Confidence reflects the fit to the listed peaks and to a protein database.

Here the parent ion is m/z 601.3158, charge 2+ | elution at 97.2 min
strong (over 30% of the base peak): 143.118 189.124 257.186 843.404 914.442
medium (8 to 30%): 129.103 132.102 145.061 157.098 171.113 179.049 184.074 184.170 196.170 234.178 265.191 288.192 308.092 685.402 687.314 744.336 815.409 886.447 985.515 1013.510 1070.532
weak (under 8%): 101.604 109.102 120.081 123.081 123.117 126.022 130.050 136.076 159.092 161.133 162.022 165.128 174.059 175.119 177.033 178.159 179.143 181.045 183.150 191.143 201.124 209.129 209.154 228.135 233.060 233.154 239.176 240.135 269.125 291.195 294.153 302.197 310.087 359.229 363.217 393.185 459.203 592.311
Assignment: [Acetyl]-MERIDGVAVGL (near certain, 99%)
Elemental formula: C51H88N14O17S; Theoretical neutral mass: 1200.6173 Da; Precursor error: -0.2 ppm; Bond coverage: 8 of 10
What each peak is:
132.102,y1 +L
189.124,y2 +G
288.192,y3 +V
359.229,y4 +A
174.059,b1 +[Acetyl]-M
459.203,b3 +ER
687.314,b5 +ID
744.336,b6 +G
843.404,b7 +V
914.442,b8 +A
1013.510,b9 +V
1070.532,b10 +G
171.113,y2-H2O
815.409,a7
886.447,a8
985.515,a9
592.311,p-H2O 2+
228.135,internal GVA

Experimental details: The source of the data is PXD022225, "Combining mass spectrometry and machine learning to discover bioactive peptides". The biological material was derived from Mus musculus. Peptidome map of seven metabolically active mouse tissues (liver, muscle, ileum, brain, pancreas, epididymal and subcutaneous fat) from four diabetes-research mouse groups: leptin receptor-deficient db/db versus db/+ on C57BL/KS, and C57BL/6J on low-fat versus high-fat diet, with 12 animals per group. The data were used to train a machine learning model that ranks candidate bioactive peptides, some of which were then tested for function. Recorded for this sample: material: liver; strain: C57BL/KS; genotype: Lepr db/+; health: lean control; time: age 15 weeks. Which protease was used? None; the peptides were measured undigested. Fragmentation was carried out by HCD.